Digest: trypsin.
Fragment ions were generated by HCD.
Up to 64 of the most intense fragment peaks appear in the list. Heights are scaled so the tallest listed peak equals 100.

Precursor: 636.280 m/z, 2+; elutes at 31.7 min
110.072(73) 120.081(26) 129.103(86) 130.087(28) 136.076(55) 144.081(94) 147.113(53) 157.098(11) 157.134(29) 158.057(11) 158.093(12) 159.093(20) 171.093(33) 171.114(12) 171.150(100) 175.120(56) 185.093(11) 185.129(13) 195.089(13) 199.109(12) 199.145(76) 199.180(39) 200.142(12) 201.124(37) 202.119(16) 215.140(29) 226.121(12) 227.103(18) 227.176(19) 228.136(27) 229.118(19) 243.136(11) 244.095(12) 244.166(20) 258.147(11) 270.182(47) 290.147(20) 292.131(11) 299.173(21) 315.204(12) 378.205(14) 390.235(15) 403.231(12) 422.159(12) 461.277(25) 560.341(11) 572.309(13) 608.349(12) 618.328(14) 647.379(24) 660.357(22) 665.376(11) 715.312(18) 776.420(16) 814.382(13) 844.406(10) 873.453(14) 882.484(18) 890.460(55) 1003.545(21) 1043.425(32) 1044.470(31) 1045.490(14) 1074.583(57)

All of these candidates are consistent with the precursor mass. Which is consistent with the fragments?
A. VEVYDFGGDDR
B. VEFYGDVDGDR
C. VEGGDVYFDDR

Option C: VEGGDVYFDDR.

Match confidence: 0.99
Labelled peaks: y1+ +R at 175.120 | y2+ +D at 290.147 | y5+ +YFD at 715.312 | y6+ +V at 814.382 | y9+ +GGD at 1043.425 | b2+ +VE at 229.118 | y1-NH3+ at 158.093 | a2+ at 201.124 | a3+ at 258.147 | imm. F at 120.081 | imm. Y at 136.076
Apparently also in the isolation window: VVALNESVAGSVK/2 at m/z 636.86, with y1+ at 147.113 | b2+ at 199.145 | b3+ at 270.182 | y4+ at 390.235 | y6+ at 560.341 | y7+ at 647.379 | y8+ at 776.420 | y9+ at 890.460 | y10+ at 1003.545 | y11+ at 1074.583